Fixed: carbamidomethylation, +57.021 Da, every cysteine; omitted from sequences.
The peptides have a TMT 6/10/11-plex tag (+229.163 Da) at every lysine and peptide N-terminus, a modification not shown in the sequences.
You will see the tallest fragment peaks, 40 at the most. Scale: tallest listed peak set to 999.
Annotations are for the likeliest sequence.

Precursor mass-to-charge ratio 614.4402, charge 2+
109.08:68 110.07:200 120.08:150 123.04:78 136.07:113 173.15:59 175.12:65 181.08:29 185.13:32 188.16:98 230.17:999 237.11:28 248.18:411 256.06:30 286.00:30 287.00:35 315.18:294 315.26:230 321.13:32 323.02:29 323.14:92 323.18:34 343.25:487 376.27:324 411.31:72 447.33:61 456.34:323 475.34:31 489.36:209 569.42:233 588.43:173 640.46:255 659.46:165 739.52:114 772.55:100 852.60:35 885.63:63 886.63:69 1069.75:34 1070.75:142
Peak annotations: 376.27: y(1), 489.36: y(2), 588.43: y(3), 659.46: y(4), 772.55: y(5), 885.63: y(6), 343.25: b(1), 456.34: b(2), 569.42: b(3), 640.46: b(4), 739.52: b(5), 852.60: b(6), 315.26: a(1), 185.13: int LA, 230.17: cleaved tag, 886.63: y(6) isotope
Call: LLLAVLK, firm
Elemental formula: C54[13C]8H112N10[15N]2O12
Monoisotopic mass: 1226.8732 Da
Share of listed intensity explained: 63%
Cleavages seen: 6 of 6
Order not fixed by the main ion series: none

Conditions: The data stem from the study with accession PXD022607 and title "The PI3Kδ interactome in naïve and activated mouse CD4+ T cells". Sampled organism(s): Mus musculus. Sample conditions: material: CD4+ T cell blasts; extract: streptavidin affinity purification; mixed: p110δ-AviTag vs control pull-down, unstimulated vs TCR-stimulated. Digestion protease: trypsin. For these measurements the instrument was Q Exactive Plus and fragmentation was done by HCD.